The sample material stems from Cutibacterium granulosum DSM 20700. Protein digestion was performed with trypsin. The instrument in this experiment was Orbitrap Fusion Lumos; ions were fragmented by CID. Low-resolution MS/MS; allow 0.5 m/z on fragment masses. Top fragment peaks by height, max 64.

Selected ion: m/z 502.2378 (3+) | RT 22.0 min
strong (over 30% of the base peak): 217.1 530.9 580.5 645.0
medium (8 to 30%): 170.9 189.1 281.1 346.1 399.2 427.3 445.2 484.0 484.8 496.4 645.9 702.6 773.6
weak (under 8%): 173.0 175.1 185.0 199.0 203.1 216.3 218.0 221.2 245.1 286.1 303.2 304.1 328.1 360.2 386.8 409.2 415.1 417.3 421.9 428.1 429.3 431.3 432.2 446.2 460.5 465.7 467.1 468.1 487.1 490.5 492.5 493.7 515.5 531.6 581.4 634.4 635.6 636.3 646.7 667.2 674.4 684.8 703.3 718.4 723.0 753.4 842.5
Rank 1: TDEVSMAHEATVSK (firm, 99%)
Modifications: none; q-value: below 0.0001; Order taken from the database: S5-M6, A7-H8, E9-K14
Matched peaks:
645.0 y12++
530.9 y10++
580.5 y11++
217.1 b2+
702.6 y13++
346.1 b3+
189.1 a2+
445.2 b4+
427.3 b4-H2O+ or b8-H2O++
496.4 parent-H2O+++
421.9 y8++
328.1 b3-H2O+
446.2 b4+ isotope
842.5 y8+
634.4 y6+